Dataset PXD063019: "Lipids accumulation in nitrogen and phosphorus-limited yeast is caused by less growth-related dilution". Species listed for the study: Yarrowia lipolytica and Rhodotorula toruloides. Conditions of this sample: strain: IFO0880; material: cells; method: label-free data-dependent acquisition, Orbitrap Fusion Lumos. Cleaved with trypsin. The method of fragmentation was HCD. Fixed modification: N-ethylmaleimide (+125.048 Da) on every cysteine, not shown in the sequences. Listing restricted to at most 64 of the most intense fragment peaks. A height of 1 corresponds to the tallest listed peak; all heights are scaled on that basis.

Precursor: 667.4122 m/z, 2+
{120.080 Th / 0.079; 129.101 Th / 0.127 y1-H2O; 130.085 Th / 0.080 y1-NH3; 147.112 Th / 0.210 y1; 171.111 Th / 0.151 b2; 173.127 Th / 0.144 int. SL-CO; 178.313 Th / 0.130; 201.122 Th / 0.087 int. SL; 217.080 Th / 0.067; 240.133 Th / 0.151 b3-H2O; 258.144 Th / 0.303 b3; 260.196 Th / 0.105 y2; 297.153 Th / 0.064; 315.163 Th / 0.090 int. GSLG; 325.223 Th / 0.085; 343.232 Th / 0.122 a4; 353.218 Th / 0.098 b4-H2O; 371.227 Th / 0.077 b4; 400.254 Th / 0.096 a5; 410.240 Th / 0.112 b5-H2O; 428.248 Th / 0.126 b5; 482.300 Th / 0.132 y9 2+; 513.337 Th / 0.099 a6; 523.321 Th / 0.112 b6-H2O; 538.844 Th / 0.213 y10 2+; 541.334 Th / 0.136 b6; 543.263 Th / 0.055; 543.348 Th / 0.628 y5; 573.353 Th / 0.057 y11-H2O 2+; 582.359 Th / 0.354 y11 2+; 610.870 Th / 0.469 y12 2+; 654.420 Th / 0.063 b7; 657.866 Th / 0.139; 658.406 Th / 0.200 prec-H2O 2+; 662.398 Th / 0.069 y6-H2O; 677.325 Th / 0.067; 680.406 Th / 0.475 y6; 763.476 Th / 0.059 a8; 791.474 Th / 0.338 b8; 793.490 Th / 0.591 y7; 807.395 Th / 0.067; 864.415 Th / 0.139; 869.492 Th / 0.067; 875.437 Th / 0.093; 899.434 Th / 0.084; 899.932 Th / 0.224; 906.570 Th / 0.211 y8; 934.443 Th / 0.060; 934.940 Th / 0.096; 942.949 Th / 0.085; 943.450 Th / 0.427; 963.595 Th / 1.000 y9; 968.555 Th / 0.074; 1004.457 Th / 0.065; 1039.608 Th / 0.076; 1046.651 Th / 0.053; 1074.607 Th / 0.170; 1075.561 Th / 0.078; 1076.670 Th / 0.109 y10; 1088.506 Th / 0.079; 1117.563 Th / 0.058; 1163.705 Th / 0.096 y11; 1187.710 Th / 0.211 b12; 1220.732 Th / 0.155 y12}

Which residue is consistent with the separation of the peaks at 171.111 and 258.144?
Peak-to-peak difference 87.033; matches serine (S), residue mass 87.032.

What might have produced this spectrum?
IGSLGILHPSVLK
Probability correct: 0.99

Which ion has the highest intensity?
m/z 963.595 = y9; the last 9 residues (GILHPSVLK), charge 1+.

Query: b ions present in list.
b2, b3, b4, b5, b6, b7, b8 and b12.

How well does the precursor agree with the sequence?
Against the calculated m/z of 667.4137, the error is -2.3 ppm.